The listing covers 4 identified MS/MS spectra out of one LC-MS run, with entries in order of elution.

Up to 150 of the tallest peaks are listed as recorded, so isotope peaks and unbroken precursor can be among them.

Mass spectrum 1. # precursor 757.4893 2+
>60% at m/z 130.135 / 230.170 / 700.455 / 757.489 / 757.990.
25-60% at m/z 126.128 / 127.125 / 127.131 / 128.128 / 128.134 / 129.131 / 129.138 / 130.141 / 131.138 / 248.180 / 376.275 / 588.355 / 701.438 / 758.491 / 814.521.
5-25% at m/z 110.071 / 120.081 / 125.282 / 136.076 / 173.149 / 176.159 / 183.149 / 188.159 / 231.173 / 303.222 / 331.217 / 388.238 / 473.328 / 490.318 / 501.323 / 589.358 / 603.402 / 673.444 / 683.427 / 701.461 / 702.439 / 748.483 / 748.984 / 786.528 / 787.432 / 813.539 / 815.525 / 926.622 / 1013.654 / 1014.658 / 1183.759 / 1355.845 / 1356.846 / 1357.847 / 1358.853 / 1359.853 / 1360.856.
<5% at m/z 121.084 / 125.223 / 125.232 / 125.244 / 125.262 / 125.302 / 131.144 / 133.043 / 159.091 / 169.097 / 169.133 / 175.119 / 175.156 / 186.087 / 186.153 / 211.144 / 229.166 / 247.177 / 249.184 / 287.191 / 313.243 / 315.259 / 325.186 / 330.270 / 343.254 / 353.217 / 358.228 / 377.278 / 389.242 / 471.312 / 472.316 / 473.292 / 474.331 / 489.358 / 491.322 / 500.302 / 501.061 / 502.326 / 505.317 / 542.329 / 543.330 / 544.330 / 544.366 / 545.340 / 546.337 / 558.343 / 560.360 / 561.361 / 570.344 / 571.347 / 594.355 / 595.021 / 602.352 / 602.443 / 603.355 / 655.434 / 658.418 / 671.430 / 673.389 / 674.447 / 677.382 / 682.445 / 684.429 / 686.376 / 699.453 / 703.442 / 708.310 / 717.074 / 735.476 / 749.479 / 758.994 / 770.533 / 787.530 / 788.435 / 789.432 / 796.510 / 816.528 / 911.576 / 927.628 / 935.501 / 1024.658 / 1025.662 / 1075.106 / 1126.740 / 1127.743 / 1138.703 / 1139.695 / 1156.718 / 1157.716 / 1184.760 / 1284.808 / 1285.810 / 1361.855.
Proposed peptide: [+229.1629]-TGLSLLPLNK[+229.1629]
Chance of being right: 0.99
Mods: a TMT 6/10/11-plex tag on the N-terminus and a TMT 6/10/11-plex tag on K10; Elemental formula: C64[13C]8H126N14[15N]2O18; Precursor mass error: -0.3 ppm; Matched intensity: 81%; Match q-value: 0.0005; Protein: Epiplakin (A0A8C5CCK4)
Marked peaks: 700.455 = y4; 757.489 = p^2; 757.990 = p^2+i; 230.170 = tag ion; 130.135 = reporter; 127.131 = reporter; 814.521 = b6; 128.128 = reporter; 129.138 = reporter; 130.141 = reporter; 588.355 = b4; 701.438 = b5; 129.131 = reporter; 128.134 = reporter; 758.491 = p^2+2i; 127.125 = reporter; 131.138 = reporter; 126.128 = reporter; 376.275 = y1; 815.525 = b6+i; 490.318 = y2; 501.323 = b3; 701.461 = y4+i; 813.539 = y5; 473.328 = a3; 702.439 = b5+i; 388.238 = b2; 673.444 = a5; 331.217 = b1; 683.427 = b5-18; 589.358 = b4+i; 1013.654 = y7; 786.528 = a6; 303.222 = a1; 748.984 = p-18^2+i; 603.402 = y3; 231.173 = tag ion+i; 748.483 = p-18^2; 1014.658 = y7+i; 183.149 = int LP-28; 926.622 = y6; 1183.759 = y9; 570.344 = b4-18; 560.360 = a4; 377.278 = y1+i; 674.447 = a5+i; 491.322 = y2+i; 211.144 = int LP; 684.429 = b5-18+i; 325.186 = int PLN; 474.331 = a3+i; 758.994 = p^2+3i; 502.326 = b3+i; 787.530 = a6+i; 1184.760 = y9+i; 749.479 = p-18^2+2i; 816.528 = b6+2i; 473.292 = y2-17; 1024.658 = b8; 927.628 = y6+i; 796.510 = b6-18; 1138.703 = b9; 389.242 = b2+i; 703.442 = b5+2i; 1025.662 = b8+i; 682.445 = y4-18; 131.144 = reporter; 1126.740 = y8; 561.361 = a4+i; 1127.743 = y8+i; 571.347 = b4-18+i; 911.576 = b7
Probable co-eluting peptide: [+229.1629]-GALMANFLTQGQVC[+57.0215]TNGTR, 3+, precursor 756.72. Ions: 175.119 = y1; 358.228 = b2; 471.312 = b3; 602.352 = b4; 673.389 = b5; 708.310 = y6; 787.432 = b6

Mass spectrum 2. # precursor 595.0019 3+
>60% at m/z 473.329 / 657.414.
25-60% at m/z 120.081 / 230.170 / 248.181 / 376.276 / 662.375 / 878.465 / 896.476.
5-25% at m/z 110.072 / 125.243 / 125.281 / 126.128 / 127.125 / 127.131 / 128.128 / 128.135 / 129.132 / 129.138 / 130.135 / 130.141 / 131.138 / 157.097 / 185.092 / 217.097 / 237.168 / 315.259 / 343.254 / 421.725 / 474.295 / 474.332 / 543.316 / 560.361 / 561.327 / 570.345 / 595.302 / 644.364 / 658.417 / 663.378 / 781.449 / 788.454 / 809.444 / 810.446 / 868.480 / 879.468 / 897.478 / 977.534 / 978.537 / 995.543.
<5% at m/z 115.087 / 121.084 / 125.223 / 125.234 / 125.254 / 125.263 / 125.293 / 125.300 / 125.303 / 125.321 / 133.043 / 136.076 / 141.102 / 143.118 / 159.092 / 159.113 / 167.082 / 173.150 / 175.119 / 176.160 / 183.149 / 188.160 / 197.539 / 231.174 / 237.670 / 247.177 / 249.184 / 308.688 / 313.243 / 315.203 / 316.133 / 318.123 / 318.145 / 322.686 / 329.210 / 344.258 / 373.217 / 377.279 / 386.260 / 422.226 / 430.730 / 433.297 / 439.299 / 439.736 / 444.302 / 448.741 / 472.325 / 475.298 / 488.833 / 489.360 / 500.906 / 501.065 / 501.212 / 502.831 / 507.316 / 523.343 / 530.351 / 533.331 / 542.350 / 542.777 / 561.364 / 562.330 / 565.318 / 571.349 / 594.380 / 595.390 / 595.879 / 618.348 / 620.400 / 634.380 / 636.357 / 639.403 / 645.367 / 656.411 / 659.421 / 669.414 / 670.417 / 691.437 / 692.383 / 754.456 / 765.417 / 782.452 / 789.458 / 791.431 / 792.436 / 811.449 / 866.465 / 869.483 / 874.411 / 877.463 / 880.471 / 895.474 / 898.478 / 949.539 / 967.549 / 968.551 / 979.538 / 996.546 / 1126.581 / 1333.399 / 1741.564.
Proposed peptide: [+229.1629]-IMSTFSVMPSPK[+229.1629]
Chance of being right: 0.99
Mods: a TMT 6/10/11-plex tag on the N-terminus and a TMT 6/10/11-plex tag on K12; Elemental formula: C75[13C]8H137N15[15N]2O21S2; Precursor mass error: +0.7 ppm; Matched intensity: 80%; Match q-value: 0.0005
Marked peaks: 473.329 = y2; 657.414 = y4; 878.465 = b6-18; 896.476 = b6; 120.081 = immonium F; 662.375 = b4; 230.170 = tag ion; 376.276 = y1; 879.468 = b6-18+i; 809.444 = b5; 560.361 = y3; 128.128 = reporter; 127.131 = reporter; 897.478 = b6+i; 130.135 = reporter; 129.132 = reporter; 658.417 = y4+i; 474.332 = y2+i; 130.141 = reporter; 561.327 = b3; 343.254 = b1; 129.138 = reporter; 644.364 = b4-18; 237.168 = y2^2; 127.125 = reporter; 157.097 = int PS-28; 474.295 = b2; 128.135 = reporter; 126.128 = reporter; 977.534 = b7-18; 185.092 = int PS; 131.138 = reporter; 663.378 = b4+i; 810.446 = b5+i; 995.543 = b7; 868.480 = a6; 978.537 = b7-18+i; 543.316 = b3-18; 788.454 = y5; 781.449 = a5; 315.259 = a1; 634.380 = a4; 967.549 = a7; 561.364 = y3+i; 880.471 = b6-18+2i; 791.431 = b5-18; 996.546 = b7+i; 329.210 = y4^2; 562.330 = b3+i; 377.279 = y1+i; 639.403 = y4-18; 898.478 = b6+2i; 869.483 = a6+i; 121.084 = immonium F+i; 645.367 = b4-18+i; 542.350 = y3-18; 475.298 = b2+i; 167.082 = int PS-18; 968.551 = a7+i; 231.174 = tag ion+i; 344.258 = b1+i; 316.133 = int MPS; 659.421 = y4+2i; 1126.581 = b8; 782.452 = a5+i; 533.331 = a3; 811.449 = b5+2i; 237.670 = y2^2+i; 792.436 = b5-18+i; 789.458 = y5+i; 979.538 = b7-18+2i

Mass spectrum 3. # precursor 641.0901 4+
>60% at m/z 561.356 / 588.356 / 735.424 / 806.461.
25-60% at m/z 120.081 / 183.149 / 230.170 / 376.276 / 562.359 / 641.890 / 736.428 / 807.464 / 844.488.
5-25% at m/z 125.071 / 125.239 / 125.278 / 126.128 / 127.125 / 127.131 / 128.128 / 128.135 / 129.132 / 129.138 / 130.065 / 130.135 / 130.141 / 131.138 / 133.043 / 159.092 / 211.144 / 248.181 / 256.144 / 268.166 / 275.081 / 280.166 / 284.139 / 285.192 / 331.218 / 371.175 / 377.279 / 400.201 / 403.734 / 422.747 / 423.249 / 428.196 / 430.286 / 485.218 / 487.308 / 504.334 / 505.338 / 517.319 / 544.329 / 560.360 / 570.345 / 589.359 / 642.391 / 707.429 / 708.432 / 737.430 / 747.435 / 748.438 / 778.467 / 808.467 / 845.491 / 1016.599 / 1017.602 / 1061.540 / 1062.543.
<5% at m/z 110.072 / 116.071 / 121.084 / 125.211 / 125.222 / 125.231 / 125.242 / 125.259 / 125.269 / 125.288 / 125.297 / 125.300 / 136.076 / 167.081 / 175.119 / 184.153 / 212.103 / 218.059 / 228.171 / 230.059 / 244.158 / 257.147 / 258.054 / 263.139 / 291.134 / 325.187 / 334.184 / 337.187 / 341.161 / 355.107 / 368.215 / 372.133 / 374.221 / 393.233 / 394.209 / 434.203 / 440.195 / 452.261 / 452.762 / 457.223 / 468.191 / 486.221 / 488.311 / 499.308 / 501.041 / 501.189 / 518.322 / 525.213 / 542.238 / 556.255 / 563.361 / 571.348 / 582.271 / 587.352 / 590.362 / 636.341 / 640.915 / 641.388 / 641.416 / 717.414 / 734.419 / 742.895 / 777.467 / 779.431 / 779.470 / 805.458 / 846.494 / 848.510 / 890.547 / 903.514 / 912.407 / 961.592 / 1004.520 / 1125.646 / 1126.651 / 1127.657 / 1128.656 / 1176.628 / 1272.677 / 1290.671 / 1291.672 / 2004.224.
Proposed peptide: [+229.1629]-TVSAFAPIC[+57.0215]NPIGC[+57.0215]PWGQK[+229.1629]
Chance of being right: 0.99
Mods: a TMT 6/10/11-plex tag on the N-terminus, carbamidomethylation on C9, carbamidomethylation on C14 and a TMT 6/10/11-plex tag on K19; Elemental formula: C110[13C]8H183N27[15N]2O30S2; Precursor mass error: -0.9 ppm; Matched intensity: 81%; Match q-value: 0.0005; Protein: S-formylglutathione hydrolase (esd, A0A8C5FN20)
Marked peaks: 561.356 = y3; 806.461 = b6; 735.424 = b5; 588.356 = b4; 844.488 = y5; 376.276 = y1; 120.081 = immonium F; 183.149 = int PI-28; 807.464 = b6+i; 736.428 = b5+i; 230.170 = tag ion; 562.359 = y3+i; 256.144 = int PW-28; 504.334 = y2; 589.359 = b4+i; 517.319 = b3; 127.131 = reporter; 845.491 = y5+i; 747.435 = y4; 485.218 = int PIC[+57.0215]N; 1061.540 = y7; 707.429 = a5; 211.144 = int PI; 284.139 = int PW; 130.141 = reporter; 275.081 = int C[+57.0215]N; 128.128 = reporter; 133.043 = immonium C(cam); 129.138 = reporter; 422.747 = y5^2; 130.135 = reporter; 560.360 = a4; 129.132 = reporter; 159.092 = immonium W; 371.175 = int PIC[+57.0215]; 570.345 = b4-18; 127.125 = reporter; 128.135 = reporter; 1016.599 = b8; 126.128 = reporter; 748.438 = y4+i; 430.286 = b2; 428.196 = int PIGC[+57.0215]; 1062.543 = y7+i; 544.329 = y3-17; 808.467 = b6+2i; 778.467 = a6; 487.308 = y2-17; 377.279 = y1+i; 131.138 = reporter; 331.218 = b1; 737.430 = b5+2i; 505.338 = y2+i; 708.432 = a5+i; 423.249 = y5^2+i; 268.166 = int PIG; 1017.602 = b8+i; 518.322 = b3+i; 499.308 = b3-18; 1290.671 = b10; 486.221 = int PIC[+57.0215]N+i; 590.362 = b4+2i; 325.187 = int NPI; 257.147 = int PW-28+i; 582.271 = int PIC[+57.0215]NP; 779.470 = a6+i; 846.494 = y5+2i; 1004.520 = y6; 563.361 = y3+2i; 121.084 = immonium F+i; 571.348 = b4-18+i; 341.161 = int PWG; 212.103 = int NP; 501.189 = int GC[+57.0215]PW; 218.059 = int GC[+57.0215]; 636.341 = y9^2; 372.133 = int C[+57.0215]NP; 1291.672 = b10+i; 244.158 = y2-17^2; 184.153 = int PI-28+i; 903.514 = b7; 717.414 = b5-18; 1176.628 = b9; 374.221 = y4^2; 488.311 = y2-17+i
Probable co-eluting peptide: [+229.1629]-YLTVAAIFR, 2+, precursor 641.89. Ions: 175.119 = y1; 777.467 = b5; 848.510 = b6; 890.547 = y8; 961.592 = b7

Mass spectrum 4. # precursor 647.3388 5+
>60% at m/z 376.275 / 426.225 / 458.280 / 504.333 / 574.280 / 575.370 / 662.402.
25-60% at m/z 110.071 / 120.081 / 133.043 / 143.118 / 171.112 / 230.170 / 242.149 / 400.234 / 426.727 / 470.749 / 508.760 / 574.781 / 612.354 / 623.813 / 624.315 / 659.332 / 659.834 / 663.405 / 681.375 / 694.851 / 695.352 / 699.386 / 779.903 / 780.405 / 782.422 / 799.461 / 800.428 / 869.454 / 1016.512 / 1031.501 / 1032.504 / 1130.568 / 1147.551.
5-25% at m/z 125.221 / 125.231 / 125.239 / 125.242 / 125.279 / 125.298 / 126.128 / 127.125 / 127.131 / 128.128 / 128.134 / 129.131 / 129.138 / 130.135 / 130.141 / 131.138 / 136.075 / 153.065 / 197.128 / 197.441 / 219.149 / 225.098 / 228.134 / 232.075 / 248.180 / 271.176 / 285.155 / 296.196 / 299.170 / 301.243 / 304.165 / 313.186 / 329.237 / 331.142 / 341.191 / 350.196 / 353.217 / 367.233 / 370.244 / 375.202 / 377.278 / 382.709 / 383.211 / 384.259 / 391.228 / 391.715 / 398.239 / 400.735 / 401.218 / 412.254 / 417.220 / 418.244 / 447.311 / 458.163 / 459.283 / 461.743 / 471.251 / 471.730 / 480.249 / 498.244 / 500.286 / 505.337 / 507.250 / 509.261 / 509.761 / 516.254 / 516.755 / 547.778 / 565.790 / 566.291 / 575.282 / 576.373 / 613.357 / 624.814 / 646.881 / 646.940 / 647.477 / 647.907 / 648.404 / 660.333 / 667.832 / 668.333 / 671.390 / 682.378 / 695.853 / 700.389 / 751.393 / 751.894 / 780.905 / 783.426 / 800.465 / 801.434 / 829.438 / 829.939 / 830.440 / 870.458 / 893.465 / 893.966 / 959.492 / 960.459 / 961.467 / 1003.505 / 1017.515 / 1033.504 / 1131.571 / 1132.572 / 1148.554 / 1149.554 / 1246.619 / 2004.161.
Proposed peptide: [+229.1629]-VEPGSTC[+57.0215]AVFGLGAVGLAAVMGC[+57.0215]HSAGAK[+229.1629]
Chance of being right: 0.99
Mods: a TMT 6/10/11-plex tag on the N-terminus, carbamidomethylation on C7, carbamidomethylation on C23 and a TMT 6/10/11-plex tag on K29; Elemental formula: C134[13C]8H232N36[15N]2O41S3; Precursor mass error: -1.0 ppm; Matched intensity: 77%; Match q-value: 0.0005; Protein: Alcohol dehydrogenase 8b (LOC115543782, A0A8C5CKV0)
Marked peaks: 662.402 = y5; 458.280 = b2; 504.333 = y3; 574.280 = y9^2; 575.370 = y4; 376.275 = y1; 1031.501 = b8; 612.354 = b4; 659.332 = y11^2; 779.903 = y14^2; 120.081 = immonium F; 699.386 = b5; 780.405 = y14^2+i; 694.851 = y12^2; 508.760 = y8^2; 1016.512 = y8; 695.352 = y12^2+i; 230.170 = tag ion; 242.149 = int LGA; 799.461 = y6; 782.422 = b6-18; 659.834 = y11^2+i; 574.781 = y9^2+i; 623.813 = y10^2; 1147.551 = y9; 1032.504 = b8+i; 133.043 = immonium C(cam); 143.118 = int AV-28; 1130.568 = b9; 171.112 = int AV; 400.234 = y6^2; 663.405 = y5+i; 624.315 = y10^2+i; 110.071 = immonium H; 800.428 = b6; 681.375 = b5-18; 127.131 = reporter; 128.128 = reporter; 1017.515 = y8+i; 130.135 = reporter; 228.134 = int GLG; 576.373 = y4+i; 509.261 = y8^2+i; 960.459 = b7; 299.170 = int GLGA; 613.357 = b4+i; 313.186 = int GLAA; 130.141 = reporter; 695.853 = y12^2+2i; 1131.571 = b9+i; 129.131 = reporter; 459.283 = b2+i; 780.905 = y14^2+2i; 127.125 = reporter; 1148.554 = y9+i; 129.138 = reporter; 126.128 = reporter; 447.311 = y2; 700.389 = b5+i; 505.337 = y3+i; 329.237 = b1; 829.438 = y15^2; 783.426 = b6-18+i; 575.282 = y9^2+2i; 471.730 = y7-17^2; 829.939 = y15^2+i; 751.393 = y13^2; 660.333 = y11^2+2i; 800.465 = y6+i; 128.134 = reporter; 131.138 = reporter; 682.378 = b5-18+i; 801.434 = b6+i; 959.492 = y7; 400.735 = y6^2+i; 391.228 = y6-18^2; 304.165 = int VFG; 624.814 = y10^2+2i; 1003.505 = a8; 480.249 = y7^2; 1246.619 = y10; 377.278 = y1+i; 331.142 = int C[+57.0215]AV; 751.894 = y13^2+i; 1033.504 = b8+2i; 285.155 = int GAVG; 961.467 = b7+i; 1132.572 = b9+2i; 893.465 = y17^2; 301.243 = a1; 671.390 = a5; 893.966 = y17^2+i; 225.098 = int HS; 232.075 = int C[+57.0215]A; 830.440 = y15^2+2i; 375.202 = int AVFG; 509.761 = y8^2+2i; 1149.554 = y9+2i

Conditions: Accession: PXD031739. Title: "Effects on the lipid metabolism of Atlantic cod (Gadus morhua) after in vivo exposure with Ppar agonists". The biological material was derived from Gadus morhua. Conditions of this sample: material: liver. Peptides were produced with trypsin as the protease. The mass spectrometer used was Q Exactive, with HCD as the fragmentation method.